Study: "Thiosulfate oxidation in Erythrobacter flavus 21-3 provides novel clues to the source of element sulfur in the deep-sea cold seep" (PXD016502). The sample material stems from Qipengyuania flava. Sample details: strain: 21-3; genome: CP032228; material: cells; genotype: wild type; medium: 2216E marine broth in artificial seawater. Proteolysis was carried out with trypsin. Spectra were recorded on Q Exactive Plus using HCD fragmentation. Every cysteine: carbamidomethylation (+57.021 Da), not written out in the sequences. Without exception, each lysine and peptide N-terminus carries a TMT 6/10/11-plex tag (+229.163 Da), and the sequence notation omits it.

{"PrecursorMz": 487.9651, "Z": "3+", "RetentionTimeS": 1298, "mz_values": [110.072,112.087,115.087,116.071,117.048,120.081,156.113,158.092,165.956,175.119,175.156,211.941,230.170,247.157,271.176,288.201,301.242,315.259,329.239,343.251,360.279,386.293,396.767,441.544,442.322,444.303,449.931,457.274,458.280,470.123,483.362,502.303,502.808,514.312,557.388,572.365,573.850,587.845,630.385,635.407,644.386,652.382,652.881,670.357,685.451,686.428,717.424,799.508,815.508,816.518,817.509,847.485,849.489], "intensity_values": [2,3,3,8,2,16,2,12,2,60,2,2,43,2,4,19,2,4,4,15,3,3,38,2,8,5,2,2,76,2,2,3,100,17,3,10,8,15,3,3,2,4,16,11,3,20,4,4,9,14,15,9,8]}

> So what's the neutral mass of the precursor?
The expression (m/z − 1.00728) × 3 evaluates to 1460.873 Da.

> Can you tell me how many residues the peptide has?
The peptide has 8 residues.

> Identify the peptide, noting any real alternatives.
LDPDKFIR
Confidence in the match: near certain, 99%
Not ruled out: none found

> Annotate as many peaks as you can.
112.087 is imm(R-NH3), 120.081 is imm(F), 158.092 is y1-NH3, 175.119 is y1, 230.170 is tag ion, 271.176 is y2-NH3, 288.201 is y2, 315.259 is a1, 343.251 is b1, 396.767 is y4^2, 458.280 is b2, 502.808 is y6^2, 514.312 is b5^2, 587.845 is b6^2, 644.386 is b7^2, 670.357 is b4

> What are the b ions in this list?
b1, b2, b4, b5, b6 and b7.

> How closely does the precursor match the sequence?
The calculated m/z comes out at 487.9658, for an error of -1.5 ppm.